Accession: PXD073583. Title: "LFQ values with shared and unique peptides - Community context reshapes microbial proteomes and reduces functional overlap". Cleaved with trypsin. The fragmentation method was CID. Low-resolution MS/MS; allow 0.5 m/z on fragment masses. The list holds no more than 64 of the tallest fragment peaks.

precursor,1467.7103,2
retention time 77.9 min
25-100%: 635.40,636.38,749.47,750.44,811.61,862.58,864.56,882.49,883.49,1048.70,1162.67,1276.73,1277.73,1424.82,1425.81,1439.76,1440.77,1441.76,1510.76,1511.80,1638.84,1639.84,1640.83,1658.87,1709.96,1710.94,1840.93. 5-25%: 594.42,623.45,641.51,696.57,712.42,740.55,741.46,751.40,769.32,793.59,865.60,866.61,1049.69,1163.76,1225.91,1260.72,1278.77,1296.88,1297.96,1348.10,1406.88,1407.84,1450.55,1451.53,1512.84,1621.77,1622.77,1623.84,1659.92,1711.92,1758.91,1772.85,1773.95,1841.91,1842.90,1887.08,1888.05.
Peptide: LQAAAAADGLPDMAQAYNNWLNPYIDK
Estimated probability: 0.99
Mods: none; Elemental formula: C131H196N34O41S; Theoretical neutral mass: 2933.4018 Da; Error: +1.4 ppm; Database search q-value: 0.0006; Protein match: Multiple sugar transport system substrate-binding protein (SAMN02745229_01938, A0A1M5Z3V3); Residues: 117-143; Taxon: Butyrivibrio fibrisolvens; Neutral mass: 2933.406 Da
Interpreted peaks: 635.40 y5+ | 1439.76 y11+ | 1276.73 y10+ | 882.49 b10+ | 1709.96 y14+ | 1510.76 y12+ | 1440.77 y11+ isotope | 749.47 y6+ | 1710.94 y14+ isotope | 1638.84 y13+ | 1162.67 y9+ | 1277.73 y10+ isotope | 1639.84 y13+ isotope | 1840.93 y15+ | 1048.70 y8+ | 636.38 y5+ isotope | 862.58 y7+ | 883.49 b10+ isotope | 1658.87 b17+ | 1424.82 b15+ | 864.56 b10-H2O+ | 750.44 y6+ isotope | 1163.76 y9+ isotope | 1841.91 y15+ isotope | 1621.77 y13-NH3+ | 1888.05 b19+ isotope | 1622.77 y13-NH3+ isotope | 1659.92 b17+ isotope | 769.32 b9+ | 1773.95 b18+ isotope | 1887.08 b19+ | 741.46 a9+ | 1772.85 b18+ | 1049.69 y8+ isotope | 712.42 b8+